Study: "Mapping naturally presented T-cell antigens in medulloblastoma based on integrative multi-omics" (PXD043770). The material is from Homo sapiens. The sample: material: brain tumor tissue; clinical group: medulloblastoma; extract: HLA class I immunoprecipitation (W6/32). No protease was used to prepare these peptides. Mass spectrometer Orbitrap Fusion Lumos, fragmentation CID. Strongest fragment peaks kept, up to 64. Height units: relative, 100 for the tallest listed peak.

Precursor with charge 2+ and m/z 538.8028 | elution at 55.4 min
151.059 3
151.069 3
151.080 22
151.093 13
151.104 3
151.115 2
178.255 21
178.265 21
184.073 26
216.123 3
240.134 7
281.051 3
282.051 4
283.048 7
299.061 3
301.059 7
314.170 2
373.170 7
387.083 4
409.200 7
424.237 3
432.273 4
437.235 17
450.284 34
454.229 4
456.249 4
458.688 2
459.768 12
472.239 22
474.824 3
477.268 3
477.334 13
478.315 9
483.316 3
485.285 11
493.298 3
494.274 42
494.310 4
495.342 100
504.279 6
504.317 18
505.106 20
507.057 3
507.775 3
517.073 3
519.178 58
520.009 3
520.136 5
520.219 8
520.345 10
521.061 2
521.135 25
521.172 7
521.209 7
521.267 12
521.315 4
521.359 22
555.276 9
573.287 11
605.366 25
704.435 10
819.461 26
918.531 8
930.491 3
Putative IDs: {"GTVDVTPFIK": "firm, 99%"}
Precursor error: -0.3 ppm
Explained intensity: 21%
Cleavages seen: 6 of 9
Taxon: Homo sapiens
Neutral mass: 1075.591 Da
Order not shown by the fragments: G1-T2, P7-I9
Explained peaks: 240.134 = b_3-H2O; 314.170 = VDV internal; 373.170 = b_4; 454.229 = b_5-H2O; 459.768 = y_8 2+; 472.239 = b_5; 504.317 = y_4; 555.276 = b_6-H2O; 573.287 = b_6; 605.366 = y_5; 704.435 = y_6; 819.461 = y_7; 918.531 = y_8; 930.491 = b_9